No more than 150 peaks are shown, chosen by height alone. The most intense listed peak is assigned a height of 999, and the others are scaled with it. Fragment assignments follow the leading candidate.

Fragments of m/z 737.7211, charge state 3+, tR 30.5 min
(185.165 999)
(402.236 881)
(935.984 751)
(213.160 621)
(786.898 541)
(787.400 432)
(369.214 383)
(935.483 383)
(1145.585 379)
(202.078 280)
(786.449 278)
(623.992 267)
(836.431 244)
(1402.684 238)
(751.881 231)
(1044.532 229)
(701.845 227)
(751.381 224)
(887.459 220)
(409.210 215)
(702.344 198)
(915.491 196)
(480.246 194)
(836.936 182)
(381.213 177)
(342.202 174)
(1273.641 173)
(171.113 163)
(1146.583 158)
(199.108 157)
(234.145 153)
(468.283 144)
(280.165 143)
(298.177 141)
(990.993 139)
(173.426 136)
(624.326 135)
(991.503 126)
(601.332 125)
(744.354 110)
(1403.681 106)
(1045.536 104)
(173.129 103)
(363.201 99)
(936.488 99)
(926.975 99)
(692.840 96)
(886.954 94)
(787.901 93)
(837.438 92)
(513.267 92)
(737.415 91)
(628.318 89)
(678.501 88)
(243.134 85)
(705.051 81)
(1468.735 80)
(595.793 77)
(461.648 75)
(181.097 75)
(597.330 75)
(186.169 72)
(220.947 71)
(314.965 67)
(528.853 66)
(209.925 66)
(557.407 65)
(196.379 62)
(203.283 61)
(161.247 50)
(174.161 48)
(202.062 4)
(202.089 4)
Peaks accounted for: int. VA at 171.113 | int. PT-H2O at 181.097 | a2 at 185.165 | a2 isotope at 186.169 | int. PT at 199.108 | b2 at 213.160 | y2 at 234.145 | int. LE at 243.134 | int. PTV-H2O at 280.165 | int. PTV at 298.177 | b3 at 342.202 | int. PTVA at 369.214 | y4 at 402.236 | int. PTVAV at 468.283 | y5-NH3 at 513.267 | y6 at 601.332 | y18(3+) at 623.992 | y18(3+) isotope at 624.326 | y12-H2O(2+) at 628.318 | y13-H2O(2+) at 692.840 | y13(2+) at 701.845 | y13(2+) isotope at 702.344 | y14(2+) at 751.381 | y14(2+) isotope at 751.881 | y8 at 786.449 | y15(2+) at 786.898 | y15(2+) isotope at 787.400 | y15(2+) 2nd isotope at 787.901 | y16(2+) at 836.431 | y16(2+) isotope at 836.936 | y16(2+) 2nd isotope at 837.438 | y17(2+) at 886.954 | y9 at 915.491 | y18-NH3(2+) at 926.975 | y18(2+) at 935.483 | y18(2+) isotope at 935.984 | y18(2+) 2nd isotope at 936.488 | y19-H2O(2+) at 990.993 | y10 at 1044.532 | y10 isotope at 1045.536 | y11 at 1145.585 | y11 isotope at 1146.583 | y12 at 1273.641 | y13 at 1402.684 | y13 isotope at 1403.681
Proposed peptide: VLEPTVAVEQTEEGKAQPASK (prob. 0.99)
PTMs: none | Molecular formula: C95H159N25O35 | Error: -0.7 ppm | Share of listed intensity explained: 80% | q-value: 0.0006 | Protein: Aspartyl/asparaginyl beta-hydroxylase isoform X1 (LOC106599166, A0A1S3R0T5) | Species: Salmo salar | Measured neutral mass: 2210.141 Da

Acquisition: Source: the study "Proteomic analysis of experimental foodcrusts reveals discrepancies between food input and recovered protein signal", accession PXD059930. The proteins had been digested by trypsin. How were the spectra acquired? On Orbitrap Fusion, using HCD.